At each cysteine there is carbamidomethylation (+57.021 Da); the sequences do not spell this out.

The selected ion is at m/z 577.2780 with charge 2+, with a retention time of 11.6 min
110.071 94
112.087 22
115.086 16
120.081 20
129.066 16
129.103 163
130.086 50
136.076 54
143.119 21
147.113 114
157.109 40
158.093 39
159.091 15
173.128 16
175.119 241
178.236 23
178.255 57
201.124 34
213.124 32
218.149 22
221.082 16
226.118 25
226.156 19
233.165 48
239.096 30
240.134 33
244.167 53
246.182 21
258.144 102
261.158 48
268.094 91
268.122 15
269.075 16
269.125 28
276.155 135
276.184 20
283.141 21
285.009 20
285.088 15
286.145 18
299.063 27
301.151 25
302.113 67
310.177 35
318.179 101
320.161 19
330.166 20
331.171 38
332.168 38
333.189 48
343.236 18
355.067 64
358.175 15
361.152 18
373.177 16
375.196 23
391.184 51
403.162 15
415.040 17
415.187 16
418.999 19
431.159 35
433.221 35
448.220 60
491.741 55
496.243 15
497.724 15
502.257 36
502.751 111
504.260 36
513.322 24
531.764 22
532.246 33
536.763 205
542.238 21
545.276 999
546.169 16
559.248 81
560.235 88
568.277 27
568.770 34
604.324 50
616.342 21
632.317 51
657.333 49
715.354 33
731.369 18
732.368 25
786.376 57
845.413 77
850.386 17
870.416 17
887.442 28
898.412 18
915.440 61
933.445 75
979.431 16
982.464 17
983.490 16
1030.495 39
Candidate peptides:
1) RFEAQM(ox)AER	high
Formula: C47H76N16O16S
Monoisotopic mass: 1152.5346 Da
Mass error: +5.9 ppm
Matched intensity: 37%
Bond coverage: 6 of 8
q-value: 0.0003
Precursor neutral mass: 1152.541 Da
Order not fixed by the main ion series: R1-E3
Ion assignments: 112.087 = Imm-R-NH3; 120.081 = Imm-F; 157.109 = y1-H2O; 158.093 = y1-NH3; 175.119 = y1; 276.184 = a2; 358.175 = y3-NH3; 375.196 = y3; 433.221 = b3; 504.260 = b4; 545.276 = parent-CH4SO++; 568.277 = parent-H2O++; 568.770 = parent-NH3++; 604.324 = a5; 632.317 = b5; 657.333 = y6-CH4SO; 715.354 = b6-CH4SO; 786.376 = y7-CH4SO; 850.386 = b7; 933.445 = y8-CH4SO; 979.431 = b8

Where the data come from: Sampled organism(s): Moorella thermoacetica ATCC 39073. Sample conditions: strain: ATCC 39073. The digesting enzyme was trypsin. Run on Orbitrap Fusion Lumos, fragmented with HCD.